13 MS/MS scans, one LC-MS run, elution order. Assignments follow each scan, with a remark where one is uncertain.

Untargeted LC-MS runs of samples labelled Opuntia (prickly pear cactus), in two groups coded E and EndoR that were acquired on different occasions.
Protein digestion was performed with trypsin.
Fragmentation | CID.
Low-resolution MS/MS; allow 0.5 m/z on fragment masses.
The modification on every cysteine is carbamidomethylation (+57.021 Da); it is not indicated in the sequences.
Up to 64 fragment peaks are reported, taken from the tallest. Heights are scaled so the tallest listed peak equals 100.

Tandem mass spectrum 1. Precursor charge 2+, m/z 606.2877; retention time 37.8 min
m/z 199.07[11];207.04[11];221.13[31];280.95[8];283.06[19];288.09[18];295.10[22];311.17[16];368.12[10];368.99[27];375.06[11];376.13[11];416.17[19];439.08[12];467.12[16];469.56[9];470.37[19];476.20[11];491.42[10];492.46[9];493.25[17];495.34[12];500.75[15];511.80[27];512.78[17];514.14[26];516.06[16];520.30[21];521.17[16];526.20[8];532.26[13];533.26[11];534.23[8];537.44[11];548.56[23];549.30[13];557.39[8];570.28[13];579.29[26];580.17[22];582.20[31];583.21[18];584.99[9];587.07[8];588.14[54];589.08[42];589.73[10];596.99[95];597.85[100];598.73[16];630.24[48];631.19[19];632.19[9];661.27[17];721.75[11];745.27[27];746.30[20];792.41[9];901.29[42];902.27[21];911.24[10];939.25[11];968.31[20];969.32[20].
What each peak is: 375.06 y3 +AER, 476.20 y4 +T, 630.24 y6 +PG, 745.27 y7 +D, 901.29 y9 +GV, 311.17 b2 +FY, 368.12 b3 +G, 467.12 b4 +V, 582.20 b5 +D, 661.27 b6-H2O, 283.06 a2, 439.08 a4, 596.99 precursor-H2O++, 631.19 y6 isotope, 902.27 y9 isotope
Possible identities:
1) FYGVDPGTAER (0.99)
Matched intensity: 31%
Cleavages seen: 6 of 10
Neutral mass: 1210.561 Da

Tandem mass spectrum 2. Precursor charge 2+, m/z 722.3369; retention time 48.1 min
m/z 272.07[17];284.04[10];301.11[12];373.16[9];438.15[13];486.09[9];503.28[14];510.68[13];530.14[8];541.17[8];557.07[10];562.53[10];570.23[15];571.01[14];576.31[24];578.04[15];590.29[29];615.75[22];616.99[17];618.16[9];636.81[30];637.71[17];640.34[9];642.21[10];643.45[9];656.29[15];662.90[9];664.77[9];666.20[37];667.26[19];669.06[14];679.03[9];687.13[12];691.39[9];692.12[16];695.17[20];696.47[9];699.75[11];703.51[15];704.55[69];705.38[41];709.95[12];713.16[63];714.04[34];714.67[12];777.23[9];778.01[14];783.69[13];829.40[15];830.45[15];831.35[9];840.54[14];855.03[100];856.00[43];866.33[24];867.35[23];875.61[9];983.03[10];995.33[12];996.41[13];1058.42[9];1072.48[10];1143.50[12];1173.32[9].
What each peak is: 503.28 y5, 666.20 y6 +Y, 866.33 y8 +TV, 995.33 y9 +E, 578.04 b5, 679.03 b6 +T, 713.16 precursor-H2O++, 667.26 y6 isotope
Possible identities:
1) TTDMETVYDLGAK (0.55)
2) TTDMETVYELGGK (0.35)
The fragments do not clearly separate these candidates.
Neutral mass: 1442.659 Da

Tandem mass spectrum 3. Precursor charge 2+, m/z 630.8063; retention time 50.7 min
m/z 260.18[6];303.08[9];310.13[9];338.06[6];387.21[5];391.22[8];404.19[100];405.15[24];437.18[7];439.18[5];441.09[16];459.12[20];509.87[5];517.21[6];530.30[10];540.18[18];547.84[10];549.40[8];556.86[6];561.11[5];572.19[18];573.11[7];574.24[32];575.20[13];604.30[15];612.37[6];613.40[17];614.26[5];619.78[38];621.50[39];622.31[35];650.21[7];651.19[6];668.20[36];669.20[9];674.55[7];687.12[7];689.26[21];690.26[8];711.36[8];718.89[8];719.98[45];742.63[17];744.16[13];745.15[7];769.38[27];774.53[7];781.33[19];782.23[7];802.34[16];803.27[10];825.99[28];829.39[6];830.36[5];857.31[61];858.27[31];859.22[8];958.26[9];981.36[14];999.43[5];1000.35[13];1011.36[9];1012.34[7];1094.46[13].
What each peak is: 303.08 y2 +QR, 404.19 y3 +T, 517.21 y4 +I, 574.24 y5 +G, 689.26 y6 +D, 802.34 y7 +L, 509.87 y9++ +SE, 459.12 b4, 572.19 b5 +L, 687.12 b6 +D, 744.16 b7 +G, 857.31 b8 +I, 958.26 b9 +T, 387.21 y3-NH3, 441.09 b4-H2O, 829.39 a8, 621.50 precursor-H2O++, 405.15 y3 isotope, 573.11 b5 isotope, 575.20 y5 isotope, 690.26 y6 isotope, 745.15 b7 isotope, 803.27 y7 isotope, 858.27 b8 isotope
Possible identities:
1) (ac)-AESELDGITQR (0.99)
Matched intensity: 48%
Cleavages seen: 7 of 10
Neutral mass: 1259.598 Da

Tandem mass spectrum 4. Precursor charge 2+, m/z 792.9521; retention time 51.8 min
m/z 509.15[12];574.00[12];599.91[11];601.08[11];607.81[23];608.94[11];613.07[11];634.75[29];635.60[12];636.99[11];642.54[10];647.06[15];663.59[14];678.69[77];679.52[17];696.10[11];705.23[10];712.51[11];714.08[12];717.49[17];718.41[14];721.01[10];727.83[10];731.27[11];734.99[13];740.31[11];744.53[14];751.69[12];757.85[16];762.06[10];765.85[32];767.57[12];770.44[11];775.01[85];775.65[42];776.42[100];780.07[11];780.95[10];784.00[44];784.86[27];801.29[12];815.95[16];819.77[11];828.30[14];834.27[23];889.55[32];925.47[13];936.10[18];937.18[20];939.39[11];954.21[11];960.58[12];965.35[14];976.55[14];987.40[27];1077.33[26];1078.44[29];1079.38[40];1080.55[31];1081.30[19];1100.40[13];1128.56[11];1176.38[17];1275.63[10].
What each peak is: 775.01 y7, 889.55 y8 +N, 1077.33 y10 +TS, 1176.38 y11 +V, 1275.63 y12 +V, 696.10 b7, 939.39 b9 +NE, 784.00 precursor-H2O++
Possible identities:
1) LPVVVTSNETSLVAR (0.99)
Matched intensity: 18%
Cleavages seen: 6 of 14
Neutral mass: 1583.890 Da

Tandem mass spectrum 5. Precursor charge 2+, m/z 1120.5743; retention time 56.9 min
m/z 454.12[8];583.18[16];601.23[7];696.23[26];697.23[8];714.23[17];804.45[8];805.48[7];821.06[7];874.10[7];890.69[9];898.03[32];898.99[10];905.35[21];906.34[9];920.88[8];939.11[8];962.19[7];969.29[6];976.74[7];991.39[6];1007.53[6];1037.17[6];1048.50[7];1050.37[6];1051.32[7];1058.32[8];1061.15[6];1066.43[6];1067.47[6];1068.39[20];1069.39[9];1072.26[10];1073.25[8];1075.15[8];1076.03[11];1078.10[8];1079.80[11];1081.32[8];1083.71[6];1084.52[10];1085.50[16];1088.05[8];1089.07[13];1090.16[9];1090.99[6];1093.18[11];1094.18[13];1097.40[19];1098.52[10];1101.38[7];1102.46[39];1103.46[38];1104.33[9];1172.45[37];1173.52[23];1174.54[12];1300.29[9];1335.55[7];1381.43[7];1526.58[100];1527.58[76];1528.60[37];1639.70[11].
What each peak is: 804.45 y7, 905.35 y8 +T, 1172.45 y11 +PAV, 1526.58 y14 +PEQ, 1639.70 y15 +I, 601.23 b5, 714.23 b6 +I, 1068.39 b9 +PEQ, 1335.55 b12 +PAV, 454.12 b4-H2O, 583.18 b5-H2O, 696.23 b6-H2O, 1050.37 b9-H2O, 1051.32 b9-NH3, 906.34 y8 isotope, 1069.39 b9 isotope, 1173.52 y11 isotope, 1527.58 y14 isotope
Possible identities:
1) EQTIEIPEQPAVTTDNVSIR (0.90)
Matched intensity: 45%
Cleavages seen: 5 of 19
Neutral mass: 2239.134 Da

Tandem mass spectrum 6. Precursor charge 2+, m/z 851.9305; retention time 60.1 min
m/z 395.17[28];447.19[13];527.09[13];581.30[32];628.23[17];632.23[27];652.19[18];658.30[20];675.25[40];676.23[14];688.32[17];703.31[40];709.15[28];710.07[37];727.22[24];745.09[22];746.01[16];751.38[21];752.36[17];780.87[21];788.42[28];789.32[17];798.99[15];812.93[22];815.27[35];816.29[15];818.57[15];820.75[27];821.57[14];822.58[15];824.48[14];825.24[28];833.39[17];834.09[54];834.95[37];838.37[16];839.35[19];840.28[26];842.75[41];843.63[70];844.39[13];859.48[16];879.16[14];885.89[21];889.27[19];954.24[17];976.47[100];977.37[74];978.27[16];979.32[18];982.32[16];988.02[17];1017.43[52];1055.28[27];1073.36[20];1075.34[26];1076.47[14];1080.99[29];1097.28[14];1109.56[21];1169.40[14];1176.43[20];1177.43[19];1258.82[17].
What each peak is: 675.25 y6, 788.42 y7 +L, 889.27 y8 +T, 976.47 y9 +S, 1176.43 y11 +TV, 527.09 b4, 628.23 b5 +T, 727.22 b6 +V, 658.30 y6-NH3, 709.15 b6-H2O, 842.75 precursor-H2O++, 676.23 y6 isotope, 789.32 y7 isotope, 977.37 y9 isotope, 1177.43 y11 isotope
Possible identities:
1) YYAETVSTLNDVLSK (0.90)
Matched intensity: 30%
Cleavages seen: 6 of 14
Neutral mass: 1701.846 Da

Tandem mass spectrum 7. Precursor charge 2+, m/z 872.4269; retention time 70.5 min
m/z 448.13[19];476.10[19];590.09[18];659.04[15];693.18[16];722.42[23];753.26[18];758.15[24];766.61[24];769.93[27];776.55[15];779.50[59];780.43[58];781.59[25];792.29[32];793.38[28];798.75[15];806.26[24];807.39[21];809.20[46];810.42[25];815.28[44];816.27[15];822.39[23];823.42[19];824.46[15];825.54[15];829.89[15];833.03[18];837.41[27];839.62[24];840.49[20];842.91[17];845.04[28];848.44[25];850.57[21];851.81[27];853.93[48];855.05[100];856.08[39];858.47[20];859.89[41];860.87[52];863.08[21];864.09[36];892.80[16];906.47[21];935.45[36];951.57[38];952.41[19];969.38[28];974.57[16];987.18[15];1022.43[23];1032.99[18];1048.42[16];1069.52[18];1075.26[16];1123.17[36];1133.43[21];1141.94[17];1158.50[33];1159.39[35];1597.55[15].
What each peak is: 935.45 y9, 809.20 b6, 906.47 b7 +P, 1597.55 b14, 792.29 b6-NH3, 448.13 a4, 476.10 y4 or b4
Possible identities:
1) RGFDFWPGTFGELSK (0.90)
Matched intensity: 11%
Cleavages seen: 3 of 14
Neutral mass: 1742.839 Da

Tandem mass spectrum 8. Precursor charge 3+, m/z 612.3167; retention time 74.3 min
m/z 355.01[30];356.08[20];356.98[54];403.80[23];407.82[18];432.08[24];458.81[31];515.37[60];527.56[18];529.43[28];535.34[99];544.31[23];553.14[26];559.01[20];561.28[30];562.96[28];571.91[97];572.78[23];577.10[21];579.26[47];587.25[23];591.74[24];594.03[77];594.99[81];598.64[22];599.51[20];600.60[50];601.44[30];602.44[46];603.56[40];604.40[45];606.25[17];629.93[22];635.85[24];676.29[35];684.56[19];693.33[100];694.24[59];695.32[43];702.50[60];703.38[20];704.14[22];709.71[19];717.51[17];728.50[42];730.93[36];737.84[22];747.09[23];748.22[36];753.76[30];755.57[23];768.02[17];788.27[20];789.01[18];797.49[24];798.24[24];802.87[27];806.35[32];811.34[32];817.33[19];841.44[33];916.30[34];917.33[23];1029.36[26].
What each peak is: 432.08 y3 +EQR, 579.26 y4 +F, 693.33 y5 +N, 806.35 y6 +I, 403.80 y6++, 684.56 y11++, 817.33 b8, 458.81 b9++ +V, 515.37 b10++ +L, 571.91 b11++ +I, 702.50 b13++ +NF, 562.96 b11-H2O++, 694.24 y5 isotope
Possible identities:
1) IEGPAAYDVLINFEQR (0.99)
Matched intensity: 27%
Cleavages seen: 7 of 15
Neutral mass: 1833.928 Da

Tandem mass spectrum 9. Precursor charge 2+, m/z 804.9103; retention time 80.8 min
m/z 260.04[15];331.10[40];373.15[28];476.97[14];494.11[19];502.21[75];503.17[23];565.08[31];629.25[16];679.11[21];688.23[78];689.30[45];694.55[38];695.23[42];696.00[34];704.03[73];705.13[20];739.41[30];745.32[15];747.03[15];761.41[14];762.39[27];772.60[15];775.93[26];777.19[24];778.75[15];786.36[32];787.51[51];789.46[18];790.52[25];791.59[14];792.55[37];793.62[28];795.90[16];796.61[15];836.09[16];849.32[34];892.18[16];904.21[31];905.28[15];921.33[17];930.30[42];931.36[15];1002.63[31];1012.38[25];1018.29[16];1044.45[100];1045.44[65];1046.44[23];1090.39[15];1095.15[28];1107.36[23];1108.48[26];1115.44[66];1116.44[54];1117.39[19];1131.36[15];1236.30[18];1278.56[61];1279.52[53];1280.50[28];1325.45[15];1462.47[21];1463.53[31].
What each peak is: 260.04 y2 +LK, 373.15 y3 +L, 502.21 y4 +E, 688.23 y5 +W, 930.30 y7 +EL, 1044.45 y8 +N, 1115.44 y9 +A, 1278.56 y10 +Y, 704.03 y11++ +Q, 739.41 y12++ +A, 331.10 b3 +MAQ, 494.11 b4 +Y, 565.08 b5 +A, 679.11 b6 +N, 921.33 b8 +EL, 1107.36 b9 +W, 1236.30 b10 +E, 1462.47 b12 +LL, 476.97 b4-NH3, 1090.39 b9-NH3, 795.90 precursor-H2O++, 503.17 y4 isotope, 689.30 y5 isotope, 931.36 y7 isotope, 1045.44 y8 isotope, 1116.44 y9 isotope, 1279.52 y10 isotope
Possible identities:
1) MAQYANELWELLK (0.99)
Matched intensity: 54%
Cleavages seen: 11 of 12
Neutral mass: 1607.806 Da

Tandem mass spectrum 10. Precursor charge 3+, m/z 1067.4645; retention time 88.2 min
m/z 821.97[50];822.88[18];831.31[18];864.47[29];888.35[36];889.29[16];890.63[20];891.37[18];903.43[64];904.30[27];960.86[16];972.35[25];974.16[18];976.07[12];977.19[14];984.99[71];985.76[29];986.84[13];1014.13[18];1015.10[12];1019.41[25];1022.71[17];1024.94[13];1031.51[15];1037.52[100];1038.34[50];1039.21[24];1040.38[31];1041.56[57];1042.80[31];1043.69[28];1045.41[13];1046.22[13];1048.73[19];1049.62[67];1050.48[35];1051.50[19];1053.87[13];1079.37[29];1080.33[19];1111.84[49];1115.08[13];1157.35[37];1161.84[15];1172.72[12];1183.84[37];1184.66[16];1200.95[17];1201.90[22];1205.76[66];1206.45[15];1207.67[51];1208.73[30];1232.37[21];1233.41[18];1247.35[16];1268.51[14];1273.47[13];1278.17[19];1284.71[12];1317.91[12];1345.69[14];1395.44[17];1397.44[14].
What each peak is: 831.31 y8, 888.35 y9 +G, 821.97 y15++, 903.43 y16++ +Y, 984.99 y17++ +Y, 1041.56 y18++ +L, 1115.08 y19++ +F, 1172.72 y20++ +D, 972.35 b8, 1157.35 b18++, 889.29 y9 isotope
Possible identities:
1) WDEESPLDFLYYGEYQNYGPGADTSQR (0.90)
Matched intensity: 24%
Cleavages seen: 8 of 26
Neutral mass: 3199.372 Da

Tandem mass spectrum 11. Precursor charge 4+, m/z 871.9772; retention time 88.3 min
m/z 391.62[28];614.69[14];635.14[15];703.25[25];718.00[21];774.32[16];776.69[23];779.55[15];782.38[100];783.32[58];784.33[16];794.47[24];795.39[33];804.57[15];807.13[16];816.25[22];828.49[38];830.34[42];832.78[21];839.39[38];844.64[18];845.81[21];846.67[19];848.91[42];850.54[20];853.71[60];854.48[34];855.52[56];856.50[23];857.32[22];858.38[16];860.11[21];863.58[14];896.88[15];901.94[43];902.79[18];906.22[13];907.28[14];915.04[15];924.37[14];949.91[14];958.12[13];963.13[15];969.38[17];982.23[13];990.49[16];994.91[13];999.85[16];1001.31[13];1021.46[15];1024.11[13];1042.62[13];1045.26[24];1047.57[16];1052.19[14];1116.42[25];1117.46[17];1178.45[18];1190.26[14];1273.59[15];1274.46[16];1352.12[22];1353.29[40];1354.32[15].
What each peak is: 782.38 y7, 391.62 y7++, 830.34 b8, 1116.42 b11 +SAK, 1001.31 b19++, 1352.12 b26++, 783.32 y7 isotope, 1117.46 b11 isotope
Possible identities:
1) ALAFVTLNSAKPGLQFIDNSLFAGNLPPELAQK (0.90)
Matched intensity: 21%
Cleavages seen: 4 of 32
Neutral mass: 3483.880 Da

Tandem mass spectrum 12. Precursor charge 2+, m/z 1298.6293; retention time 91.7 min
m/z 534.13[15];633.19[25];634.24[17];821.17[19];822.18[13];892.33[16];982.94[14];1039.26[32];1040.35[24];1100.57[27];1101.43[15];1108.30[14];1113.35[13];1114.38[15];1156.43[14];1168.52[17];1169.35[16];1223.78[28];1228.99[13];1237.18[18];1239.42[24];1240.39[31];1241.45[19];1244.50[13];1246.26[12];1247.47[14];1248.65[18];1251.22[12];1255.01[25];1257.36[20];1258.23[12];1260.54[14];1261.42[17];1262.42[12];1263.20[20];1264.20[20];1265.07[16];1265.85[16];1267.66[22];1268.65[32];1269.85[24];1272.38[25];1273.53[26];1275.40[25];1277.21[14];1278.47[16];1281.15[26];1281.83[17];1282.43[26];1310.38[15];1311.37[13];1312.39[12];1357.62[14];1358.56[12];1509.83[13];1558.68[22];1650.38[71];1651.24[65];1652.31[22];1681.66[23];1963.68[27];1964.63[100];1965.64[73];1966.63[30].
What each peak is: 821.17 y7, 892.33 y8 +A, 1039.26 y9 +F, 1168.52 y10 +E, 1239.42 y11 +A, 1310.38 y12 +A, 1963.68 y19, 633.19 b6, 1357.62 b14, 1268.65 b13-H2O, 534.13 y4 or b5, 1040.35 y9 isotope, 1269.85 b13-H2O isotope, 1311.37 y12 isotope, 1358.56 b14 isotope
Possible identities:
1) VYAEAVPSVLDAAAAEFAGTEDMIR (0.90)
Matched intensity: 21%
Cleavages seen: 7 of 24
Neutral mass: 2595.244 Da

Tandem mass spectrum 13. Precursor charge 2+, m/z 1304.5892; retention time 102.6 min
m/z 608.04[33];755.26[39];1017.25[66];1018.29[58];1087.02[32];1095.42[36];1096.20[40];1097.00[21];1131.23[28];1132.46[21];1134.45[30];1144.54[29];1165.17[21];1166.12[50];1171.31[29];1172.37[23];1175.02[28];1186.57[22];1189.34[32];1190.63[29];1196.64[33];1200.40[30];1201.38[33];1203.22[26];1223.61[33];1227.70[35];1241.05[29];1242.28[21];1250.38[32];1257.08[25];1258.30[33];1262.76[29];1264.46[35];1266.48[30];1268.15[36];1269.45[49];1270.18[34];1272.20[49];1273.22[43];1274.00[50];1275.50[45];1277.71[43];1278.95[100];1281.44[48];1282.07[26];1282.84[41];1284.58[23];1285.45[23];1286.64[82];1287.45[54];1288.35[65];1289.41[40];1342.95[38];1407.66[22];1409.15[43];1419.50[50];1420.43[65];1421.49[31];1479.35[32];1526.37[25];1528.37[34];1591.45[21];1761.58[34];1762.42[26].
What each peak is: 608.04 y5, 755.26 y6 +F, 1017.25 y8 +DF, 1201.38 y10 +AI, 1288.35 y11 +S, 1419.50 y12 +M, 1761.58 y16, 1134.45 y20++, 1189.34 b11, 1407.66 b13 +MS, 1591.45 b15 +AI, 1171.31 b11-H2O, 1289.41 y11 isotope, 1762.42 y16 isotope
Possible identities:
1) EIVNEDFGDGIMSAIDFFCSVDK (0.90)
Matched intensity: 22%
Cleavages seen: 8 of 22
Neutral mass: 2607.164 Da